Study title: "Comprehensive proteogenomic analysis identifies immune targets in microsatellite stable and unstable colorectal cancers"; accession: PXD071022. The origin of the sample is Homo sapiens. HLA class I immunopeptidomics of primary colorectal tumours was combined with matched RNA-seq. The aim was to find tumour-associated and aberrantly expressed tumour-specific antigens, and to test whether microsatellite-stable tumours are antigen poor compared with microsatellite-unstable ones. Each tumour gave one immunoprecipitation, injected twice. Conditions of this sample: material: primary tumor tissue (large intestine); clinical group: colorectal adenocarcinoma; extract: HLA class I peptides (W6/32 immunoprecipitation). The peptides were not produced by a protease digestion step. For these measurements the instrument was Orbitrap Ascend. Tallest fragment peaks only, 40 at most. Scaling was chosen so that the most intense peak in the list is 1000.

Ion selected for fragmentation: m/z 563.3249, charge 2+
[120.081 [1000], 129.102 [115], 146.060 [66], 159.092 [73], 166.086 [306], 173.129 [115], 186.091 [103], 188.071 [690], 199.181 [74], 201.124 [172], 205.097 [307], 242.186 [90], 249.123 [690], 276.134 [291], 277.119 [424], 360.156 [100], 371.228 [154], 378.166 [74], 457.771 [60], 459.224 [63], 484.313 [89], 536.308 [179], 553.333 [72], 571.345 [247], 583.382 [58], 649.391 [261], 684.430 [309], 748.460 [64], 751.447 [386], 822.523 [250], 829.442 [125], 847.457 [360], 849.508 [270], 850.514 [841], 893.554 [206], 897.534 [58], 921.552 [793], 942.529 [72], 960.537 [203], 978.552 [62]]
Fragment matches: {"y1": 205.097, "y2": 276.134, "y8": 897.534, "b7": 751.447, "b8": 850.514, "b9": 921.552, "a2": 201.124, "a8": 822.523, "a9": 893.554, "immonium W": 159.092}
Peptide matches:
- DLPRGLVVAW [probable]
PTMs: none
Theoretical neutral mass: 1124.6342 Da
Explained intensity: 34%
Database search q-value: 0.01
Protein: Integrin alpha-11 (ITGA11, Q9UKX5)
Protein positions: 2-11
Organism: Homo sapiens
Neutral mass: 1124.635 Da
Stretches of unproven order: D1-L2, P3-V7
Further peaks fit a co-eluting peptide: FETVLKEIF, charge 2, m/z 563.31; its peaks: y1 166.086, b2 277.119, b3 378.166, y4 536.308, y5 649.391, y6 748.460, b7 847.457, y7 849.508, b8 960.537, y8 978.552